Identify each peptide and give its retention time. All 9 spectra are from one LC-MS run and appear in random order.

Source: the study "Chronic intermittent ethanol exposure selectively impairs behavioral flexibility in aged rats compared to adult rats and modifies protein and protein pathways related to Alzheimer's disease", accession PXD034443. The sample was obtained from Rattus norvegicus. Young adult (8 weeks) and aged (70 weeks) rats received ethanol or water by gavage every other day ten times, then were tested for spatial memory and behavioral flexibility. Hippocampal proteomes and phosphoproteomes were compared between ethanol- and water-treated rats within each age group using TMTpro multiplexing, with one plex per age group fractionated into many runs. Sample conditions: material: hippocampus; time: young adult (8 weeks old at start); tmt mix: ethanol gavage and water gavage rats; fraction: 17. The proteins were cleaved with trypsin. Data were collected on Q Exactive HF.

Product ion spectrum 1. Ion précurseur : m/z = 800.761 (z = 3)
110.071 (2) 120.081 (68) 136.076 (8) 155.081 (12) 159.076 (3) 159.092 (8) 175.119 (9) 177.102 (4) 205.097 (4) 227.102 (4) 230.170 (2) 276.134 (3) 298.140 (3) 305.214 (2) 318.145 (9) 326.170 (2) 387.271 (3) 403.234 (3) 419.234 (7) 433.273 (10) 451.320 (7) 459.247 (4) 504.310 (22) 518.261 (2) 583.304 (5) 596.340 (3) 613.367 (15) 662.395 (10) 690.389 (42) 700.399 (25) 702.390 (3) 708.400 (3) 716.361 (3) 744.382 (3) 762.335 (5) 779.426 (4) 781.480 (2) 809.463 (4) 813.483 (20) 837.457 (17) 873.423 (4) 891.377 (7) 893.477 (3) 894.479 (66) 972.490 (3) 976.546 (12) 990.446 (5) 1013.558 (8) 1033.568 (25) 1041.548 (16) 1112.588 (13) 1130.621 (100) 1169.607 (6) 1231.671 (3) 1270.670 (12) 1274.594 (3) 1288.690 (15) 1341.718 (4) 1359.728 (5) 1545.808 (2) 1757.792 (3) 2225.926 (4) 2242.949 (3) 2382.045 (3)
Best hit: [TMTpro]-QAWFGFAGTPGYLSPEVLR [99%]
Explained peaks:
mz,ion
1130.621,y10
120.081,immonium F
894.479,b5
690.389,b3
700.399,y6
1033.568,y9
504.310,b2
813.483,y7
837.457,b4
1041.548,b6
613.367,y5
1288.690,y12
1112.588,b7
155.081,internal-PG
976.546,y8
662.395,a3
433.273,b1
175.119,y1
318.145,internal-PGY
159.092,immonium W
1013.558,a6
136.076,immonium Y
1169.607,b8
1359.728,y13
205.097,internal-FG
177.102,internal-FG-CO
227.102,internal-PE
1341.718,y13-H2O
809.463,a4
1231.671,y11
159.076,internal-GT
596.340,y5-NH3
387.271,y3
276.134,internal-GFA
305.214,cleaved tag
518.261,internal-PGYLS
326.170,internal-PEV
1545.808,y15-H2O
RT: 96.9 min

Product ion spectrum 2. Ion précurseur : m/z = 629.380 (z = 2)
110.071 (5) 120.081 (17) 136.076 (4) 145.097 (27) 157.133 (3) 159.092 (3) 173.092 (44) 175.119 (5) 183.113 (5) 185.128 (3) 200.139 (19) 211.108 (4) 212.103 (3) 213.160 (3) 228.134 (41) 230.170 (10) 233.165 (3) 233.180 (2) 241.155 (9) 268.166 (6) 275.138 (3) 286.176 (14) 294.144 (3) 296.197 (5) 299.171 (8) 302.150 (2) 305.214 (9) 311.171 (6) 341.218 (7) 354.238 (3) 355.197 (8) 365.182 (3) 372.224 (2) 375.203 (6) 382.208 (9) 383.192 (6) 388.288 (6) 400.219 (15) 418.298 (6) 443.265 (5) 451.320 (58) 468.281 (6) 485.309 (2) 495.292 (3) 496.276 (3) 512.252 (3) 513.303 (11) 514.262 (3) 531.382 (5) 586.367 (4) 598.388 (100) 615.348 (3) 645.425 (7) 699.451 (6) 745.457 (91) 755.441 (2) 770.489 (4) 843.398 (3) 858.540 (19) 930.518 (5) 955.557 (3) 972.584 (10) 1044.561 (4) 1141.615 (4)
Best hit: TALNLFFK[TMTpro] [99%]
Explained peaks:
mz,ion
598.388,y2
745.457,y3
451.320,y1
173.092,b2
228.134,internal-LN
145.097,a2
200.139,internal-LN-CO
858.540,y4
120.081,immonium F
400.219,b4
286.176,b3
513.303,b5
972.584,y5
305.214,cleaved tag
382.208,b4-H2O
299.171,internal-ALN
341.218,internal-LNL
268.166,b3-H2O
375.203,internal-NLF
383.192,b4-NH3
157.133,internal-AL-CO
955.557,y5-NH3
496.276,b5-NH3
185.128,internal-AL
495.292,b5-H2O
372.224,a4
485.309,a5
RT: 81.2 min

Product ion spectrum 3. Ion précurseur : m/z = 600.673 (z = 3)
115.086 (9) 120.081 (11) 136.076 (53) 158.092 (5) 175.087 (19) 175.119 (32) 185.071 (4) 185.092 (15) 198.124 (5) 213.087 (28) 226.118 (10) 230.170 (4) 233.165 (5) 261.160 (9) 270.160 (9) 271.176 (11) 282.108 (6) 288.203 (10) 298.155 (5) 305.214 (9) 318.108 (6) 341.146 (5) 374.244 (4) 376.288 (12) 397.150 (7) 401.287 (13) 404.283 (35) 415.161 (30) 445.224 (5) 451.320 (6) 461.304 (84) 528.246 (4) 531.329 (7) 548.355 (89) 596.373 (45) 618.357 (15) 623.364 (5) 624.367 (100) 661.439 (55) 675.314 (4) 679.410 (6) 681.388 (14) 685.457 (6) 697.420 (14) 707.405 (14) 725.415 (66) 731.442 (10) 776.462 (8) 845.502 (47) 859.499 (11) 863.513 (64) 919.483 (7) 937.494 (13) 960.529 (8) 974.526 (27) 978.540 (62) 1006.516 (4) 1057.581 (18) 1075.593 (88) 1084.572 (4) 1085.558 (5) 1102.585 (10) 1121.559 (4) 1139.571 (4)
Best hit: [TMTpro]-VGYTPDW[Oxidation]IFLLR [90%]
Explained peaks:
mz,ion
624.367,b3
548.355,y4
1075.593,y8
461.304,b2
725.415,b4
863.513,y6
978.540,y7
661.439,y5
136.076,immonium Y
596.373,a3
404.283,b1
175.119,y1
415.161,internal-PDW[Oxidation]
213.087,internal-PD
1057.581,y8-H2O
185.092,internal-PD-CO
697.420,a4
707.405,b4-H2O
401.287,y3
937.494,b6
376.288,a1
120.081,immonium F
271.176,y2-NH3
288.203,y2
305.214,cleaved tag
261.160,internal-IF
960.529,y7-H2O
531.329,y4-NH3
919.483,b6-H2O
318.108,internal-DW[Oxidation]
233.165,internal-IF-CO
158.092,y1-NH3
675.314,internal-PDW[Oxidation]IF
1121.559,b7-H2O
374.244,internal-IFL
528.246,internal-PDW[Oxidation]I
1139.571,b7
RT: 99.6 min

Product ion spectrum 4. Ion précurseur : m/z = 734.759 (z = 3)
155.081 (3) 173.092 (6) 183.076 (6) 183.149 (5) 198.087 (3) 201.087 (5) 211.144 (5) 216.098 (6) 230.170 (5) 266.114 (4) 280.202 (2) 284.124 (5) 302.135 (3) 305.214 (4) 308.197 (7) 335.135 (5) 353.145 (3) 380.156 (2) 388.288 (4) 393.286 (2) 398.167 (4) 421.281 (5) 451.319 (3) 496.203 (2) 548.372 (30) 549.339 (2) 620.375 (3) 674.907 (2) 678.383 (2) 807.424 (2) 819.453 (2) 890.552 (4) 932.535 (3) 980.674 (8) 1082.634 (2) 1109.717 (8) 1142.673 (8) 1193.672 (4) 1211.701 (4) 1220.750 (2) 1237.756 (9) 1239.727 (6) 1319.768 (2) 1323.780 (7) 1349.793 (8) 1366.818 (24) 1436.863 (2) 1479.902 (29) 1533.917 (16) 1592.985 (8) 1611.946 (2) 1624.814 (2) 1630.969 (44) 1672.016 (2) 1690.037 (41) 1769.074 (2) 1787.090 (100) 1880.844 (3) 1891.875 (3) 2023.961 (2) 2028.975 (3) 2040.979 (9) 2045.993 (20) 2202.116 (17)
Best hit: EATNPPIIQEEK[TMTpro]PK[TMTpro] [99%]
Explained peaks:
mz,ion
1787.090,y10
1690.037,y9
548.372,y2
1479.902,y7
1366.818,y6
980.674,y3
1109.717,y4
1349.793,y6-NH3
1592.985,y8
308.197,internal-PPI
173.092,a2
183.076,b2-H2O
216.098,internal-TN
421.281,internal-PPII
211.144,internal-PI
201.087,b2
284.124,b3-H2O
183.149,internal-PI-CO
398.167,b4-H2O
305.214,cleaved tag
302.135,b3
198.087,internal-TN-H2O
451.319,y1
1769.074,y10-H2O
1220.750,y5-H2O
819.453,internal-QEEK[TMTpro]
678.383,internal-PPIIQE
1672.016,y9-H2O
549.339,internal-PPIIQ
496.203,b5-NH3
674.907,y6-H2O(2+)
RT: 44.4 min

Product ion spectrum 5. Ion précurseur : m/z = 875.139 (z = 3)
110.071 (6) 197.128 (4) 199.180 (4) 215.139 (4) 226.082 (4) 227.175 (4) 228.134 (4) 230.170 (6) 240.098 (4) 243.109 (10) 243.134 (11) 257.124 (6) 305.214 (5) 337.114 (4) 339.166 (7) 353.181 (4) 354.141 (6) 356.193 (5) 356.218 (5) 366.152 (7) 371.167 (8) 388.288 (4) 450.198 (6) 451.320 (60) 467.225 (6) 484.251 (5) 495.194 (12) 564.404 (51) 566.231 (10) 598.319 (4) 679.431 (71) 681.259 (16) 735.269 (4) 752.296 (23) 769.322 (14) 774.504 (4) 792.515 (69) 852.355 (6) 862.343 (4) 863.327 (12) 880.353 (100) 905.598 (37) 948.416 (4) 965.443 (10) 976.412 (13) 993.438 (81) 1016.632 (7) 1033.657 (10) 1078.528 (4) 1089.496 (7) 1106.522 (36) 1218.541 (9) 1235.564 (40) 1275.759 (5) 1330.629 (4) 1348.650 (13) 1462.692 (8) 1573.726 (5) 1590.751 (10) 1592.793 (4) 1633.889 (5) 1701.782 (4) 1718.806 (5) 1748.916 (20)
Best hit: NGGHEADAQILELNQQLLDLK[TMTpro] [99%]
Explained peaks:
mz,ion
880.353,b9
993.438,b10
679.431,y3
792.515,y4
451.320,y1
564.404,y2
1235.564,b12
905.598,y5
1106.522,b11
752.296,b8
681.259,b7
1348.650,b13
976.412,b10-NH3
495.194,b5
863.327,b9-NH3
243.134,internal-LE
965.443,a10
243.109,internal-NQ
1033.657,y6
1590.751,b15
566.231,b6
1218.541,b12-NH3
371.167,internal-NQQ
1462.692,b14
366.152,b4
1089.496,b11-NH3
1016.632,y6-NH3
257.124,internal-QQ
110.071,immonium H
852.355,a9
356.193,internal-LNQ
305.214,cleaved tag
1573.726,b15-NH3
1718.806,b16
484.251,internal-LNQQ
356.218,internal-ILE
1275.759,y8
1701.782,b16-NH3
774.504,y4-H2O
227.175,internal-IL
215.139,internal-LE-CO
735.269,b8-NH3
228.134,internal-LN
199.180,internal-IL-CO
862.343,b9-H2O
1330.629,b13-H2O
1078.528,b20-NH3(2+)
RT: 84.6 min

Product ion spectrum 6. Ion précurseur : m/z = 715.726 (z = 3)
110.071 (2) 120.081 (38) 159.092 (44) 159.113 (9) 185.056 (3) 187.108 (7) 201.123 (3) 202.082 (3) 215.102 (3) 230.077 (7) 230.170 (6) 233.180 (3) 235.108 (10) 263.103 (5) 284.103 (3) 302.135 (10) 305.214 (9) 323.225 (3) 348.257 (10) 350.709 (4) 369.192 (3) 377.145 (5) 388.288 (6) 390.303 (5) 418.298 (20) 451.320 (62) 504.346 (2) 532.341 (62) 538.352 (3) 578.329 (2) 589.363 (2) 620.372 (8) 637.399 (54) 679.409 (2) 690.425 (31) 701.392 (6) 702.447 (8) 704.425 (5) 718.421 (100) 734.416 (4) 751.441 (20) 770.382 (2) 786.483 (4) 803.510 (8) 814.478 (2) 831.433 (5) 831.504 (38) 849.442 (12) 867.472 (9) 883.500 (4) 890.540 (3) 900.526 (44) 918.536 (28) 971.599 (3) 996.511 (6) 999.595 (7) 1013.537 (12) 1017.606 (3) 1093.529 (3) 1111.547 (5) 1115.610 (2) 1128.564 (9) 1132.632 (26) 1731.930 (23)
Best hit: [TMTpro]-LNWLSVDFN[Deamidated]NWK[TMTpro] [95%]
Explained peaks:
mz,ion
718.421,b3
532.341,b2
451.320,y1
637.399,y2
159.092,immonium W
900.526,b5-H2O
831.504,b4
120.081,immonium F
690.425,a3
918.536,b5
1132.632,b7
418.298,b1
751.441,y3
849.442,y4-NH3
1013.537,y5
235.108,internal-DF-CO
302.135,internal-SVD
1128.564,y6
159.113,internal-SV-CO
305.214,cleaved tag
803.510,a4
620.372,y2-NH3
230.077,internal-N[Deamidated]N
187.108,internal-SV
999.595,b6-H2O
701.392,b3-NH3
996.511,y5-NH3
263.103,internal-DF
377.145,internal-FN[Deamidated]N
1111.547,y6-NH3
390.303,a1
734.416,y3-NH3
1017.606,b6
201.123,internal-LS
202.082,internal-N[Deamidated]N-CO
890.540,a5
215.102,internal-VD
504.346,a2
1115.610,b7-NH3
814.478,b4-NH3
RT: 99.2 min

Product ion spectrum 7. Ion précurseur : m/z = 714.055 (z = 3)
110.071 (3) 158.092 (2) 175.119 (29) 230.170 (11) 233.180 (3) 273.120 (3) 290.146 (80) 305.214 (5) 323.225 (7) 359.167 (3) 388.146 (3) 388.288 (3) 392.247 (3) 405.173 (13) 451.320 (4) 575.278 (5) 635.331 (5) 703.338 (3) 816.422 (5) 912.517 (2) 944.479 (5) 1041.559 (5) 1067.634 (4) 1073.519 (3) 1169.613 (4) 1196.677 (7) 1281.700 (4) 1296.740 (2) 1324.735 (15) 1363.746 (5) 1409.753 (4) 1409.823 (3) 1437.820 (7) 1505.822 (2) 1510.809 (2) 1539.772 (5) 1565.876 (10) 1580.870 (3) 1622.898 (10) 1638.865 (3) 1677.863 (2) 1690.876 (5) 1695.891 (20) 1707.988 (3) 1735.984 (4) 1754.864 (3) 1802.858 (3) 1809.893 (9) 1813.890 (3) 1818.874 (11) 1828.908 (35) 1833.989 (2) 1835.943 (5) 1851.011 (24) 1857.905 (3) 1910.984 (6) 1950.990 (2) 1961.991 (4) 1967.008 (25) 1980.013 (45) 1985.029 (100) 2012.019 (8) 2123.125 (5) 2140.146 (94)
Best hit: [TMTpro]-SNEK[TMTpro]EQLQGLN[Deamidated]DR [99%]
Explained peaks:
mz,ion
2140.146,parent
290.146,y2
175.119,y1
1851.011,b11
1324.735,b6
405.173,y3
1565.876,b8
1622.898,b9
1196.677,b5
1437.820,b7
305.214,cleaved tag
944.479,y8
575.278,y5
816.422,y7
635.331,b3
1735.984,b10
1067.634,b4
703.338,y6
273.120,y2-NH3
1073.519,y9
1409.823,a7
388.146,y3-NH3
1707.988,a10
392.247,b1
1296.740,a6
158.092,y1-NH3
1505.822,y10
1833.989,b11-NH3
RT: 39.8 min

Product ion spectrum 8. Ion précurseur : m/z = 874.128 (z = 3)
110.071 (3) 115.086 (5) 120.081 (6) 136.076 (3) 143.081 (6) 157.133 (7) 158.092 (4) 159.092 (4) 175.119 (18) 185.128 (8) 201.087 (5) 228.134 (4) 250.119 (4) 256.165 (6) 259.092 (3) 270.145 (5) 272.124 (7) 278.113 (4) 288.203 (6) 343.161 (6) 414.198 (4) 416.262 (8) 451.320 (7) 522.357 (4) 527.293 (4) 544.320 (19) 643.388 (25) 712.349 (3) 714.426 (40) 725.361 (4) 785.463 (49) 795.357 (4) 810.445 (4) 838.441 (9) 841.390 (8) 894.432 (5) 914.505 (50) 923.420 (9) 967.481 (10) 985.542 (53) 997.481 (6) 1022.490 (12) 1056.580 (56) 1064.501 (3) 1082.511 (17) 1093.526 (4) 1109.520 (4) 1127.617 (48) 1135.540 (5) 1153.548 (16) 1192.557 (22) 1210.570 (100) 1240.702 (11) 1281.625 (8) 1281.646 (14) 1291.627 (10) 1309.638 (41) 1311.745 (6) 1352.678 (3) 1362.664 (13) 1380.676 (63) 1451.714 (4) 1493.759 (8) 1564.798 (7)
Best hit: TSVAQTHLEDAGVAIAAAEAAVQQLR [99%]
Explained peaks:
mz,ion
1210.570,b12
1380.676,b14
1056.580,y10
985.542,y9
914.505,y8
785.463,y7
1127.617,y11
1309.638,b13
714.426,y6
643.388,y5
1192.557,b12-H2O
544.320,y4
175.119,y1
1082.511,b10
1153.548,b11
1281.646,a13
1362.664,b14-H2O
1240.702,y12
967.481,b9
1291.627,b13-H2O
838.441,b8
416.262,y3
1493.759,b15
185.128,internal-AI
157.133,internal-AI-CO
272.124,internal-AAE
1564.798,b16
288.203,y2
343.161,internal-DAGV
1311.745,y13
256.165,internal-AIA
143.081,internal-AA
270.145,b3-H2O
201.087,internal-AE
1135.540,b11-H2O
115.086,internal-AA-CO
527.293,y4-NH3
725.361,b7
228.134,internal-VQ
810.445,a8
158.092,y1-NH3
1064.501,b10-H2O
1352.678,a14
110.071,immonium H
RT: 91.4 min

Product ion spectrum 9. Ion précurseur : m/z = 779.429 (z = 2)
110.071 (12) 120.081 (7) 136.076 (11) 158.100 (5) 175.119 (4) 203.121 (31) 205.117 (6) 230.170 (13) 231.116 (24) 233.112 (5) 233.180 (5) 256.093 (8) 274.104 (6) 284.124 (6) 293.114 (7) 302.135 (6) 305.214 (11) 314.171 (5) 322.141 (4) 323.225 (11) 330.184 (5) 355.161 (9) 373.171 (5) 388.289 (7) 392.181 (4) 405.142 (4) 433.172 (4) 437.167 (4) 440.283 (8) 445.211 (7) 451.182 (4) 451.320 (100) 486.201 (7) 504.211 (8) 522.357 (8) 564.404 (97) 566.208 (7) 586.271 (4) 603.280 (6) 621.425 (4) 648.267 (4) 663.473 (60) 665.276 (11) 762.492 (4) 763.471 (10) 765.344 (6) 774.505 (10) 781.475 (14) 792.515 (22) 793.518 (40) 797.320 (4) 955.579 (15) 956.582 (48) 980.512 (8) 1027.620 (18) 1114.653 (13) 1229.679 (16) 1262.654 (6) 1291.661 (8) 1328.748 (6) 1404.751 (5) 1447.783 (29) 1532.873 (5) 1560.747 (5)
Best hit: MVVDSAYEVIK[TMTpro] [99%]
Explained peaks:
mz,ion
451.320,y1
564.404,y2
663.473,y3
203.121,a2
231.116,b2
792.515,y4
955.579,y5
305.214,cleaved tag
136.076,immonium Y
774.505,y4-H2O
256.093,internal-DSA-H2O
293.114,internal-YE
445.211,b4
302.135,internal-VDS
603.280,b6
274.104,internal-DSA
284.124,internal-VDS-H2O
330.184,b3
314.171,internal-VVD
373.171,internal-VDSA
392.181,internal-YEV
437.167,internal-DSAY
451.182,internal-SAYE
322.141,internal-SAY
RT: 65.2 min